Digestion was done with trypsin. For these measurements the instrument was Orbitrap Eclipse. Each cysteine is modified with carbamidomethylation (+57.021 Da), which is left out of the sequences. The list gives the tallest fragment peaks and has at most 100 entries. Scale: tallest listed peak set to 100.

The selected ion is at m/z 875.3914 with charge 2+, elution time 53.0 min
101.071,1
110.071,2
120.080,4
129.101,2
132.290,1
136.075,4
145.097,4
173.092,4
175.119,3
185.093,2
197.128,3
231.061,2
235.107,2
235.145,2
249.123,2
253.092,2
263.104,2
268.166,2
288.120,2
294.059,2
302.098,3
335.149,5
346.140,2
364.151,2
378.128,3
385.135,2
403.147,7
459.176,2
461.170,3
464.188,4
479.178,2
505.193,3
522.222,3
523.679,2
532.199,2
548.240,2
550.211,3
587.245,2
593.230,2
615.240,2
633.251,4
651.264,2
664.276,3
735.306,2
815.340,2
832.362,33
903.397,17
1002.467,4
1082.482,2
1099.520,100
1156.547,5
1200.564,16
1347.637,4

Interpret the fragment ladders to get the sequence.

The precursor, m/z 875.3914 with charge state 2+, has neutral mass 1748.768 Da.

y ions read from the C-terminal end; the starting point is water plus a proton (19.018):
y1 175.119: +156.101 = R
y2 335.149: +160.030 = C(+57.02)
y3 464.188: +129.039 = E
y4 593.230: +129.042 = E
y5 664.276: +71.046 = A
y6 735.306: +71.030 = A
y7 832.362: +97.056 = P
y8 903.397: +71.035 = A
y9 1002.467: +99.070 = V
y10 1099.520: +97.053 = P
y11 1200.564: +101.044 = T
y12 1347.637: +147.073 = F
From the last y ion to the whole peptide (MH+): 402.14 = a gap that this step does not resolve

The b-ion series, read from the N-terminus, with a start of 1.007 (one proton):
b2 173.092: +172.085 = a gap that could be A + T
b3 288.120: +115.028 = D
b4 403.147: +115.027 = D
b5 550.211: +147.064 = F
b6 651.264: +101.053 = T

Sequence with mass gaps: (172.085 Da)DDFTPVAPAAEECR.

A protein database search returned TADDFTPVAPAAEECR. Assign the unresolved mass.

- TA: calculated 172.085, observed 172.085
Peptide mass: 1748.768 Da (calculated).

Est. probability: 99%
Labelled peaks: 120.080 -> imm(F), 145.097 -> a2, 173.092 -> b2, 175.119 -> y1, 197.128 -> internal PV, 231.061 -> internal DD, 235.107 -> internal DF-CO, 249.123 -> internal FT, 263.104 -> internal DF, 268.166 -> internal PVA, 288.120 -> b3, 302.098 -> internal ADD, 335.149 -> y2, 346.140 -> internal DFT-H2O, 364.151 -> internal DFT, 378.128 -> internal DDF, 385.135 -> b4-H2O, 403.147 -> b4, 464.188 -> y3, 479.178 -> internal DDFT, 522.222 -> a5, 532.199 -> b5-H2O, 550.211 -> b5, 593.230 -> y4, 633.251 -> b6-H2O, 651.264 -> b6, 664.276 -> y5, 735.306 -> y6, 815.340 -> y7-NH3, 832.362 -> y7, 903.397 -> y8, 1002.467 -> y9, 1082.482 -> y10-NH3, 1099.520 -> y10, 1200.564 -> y11, 1347.637 -> y12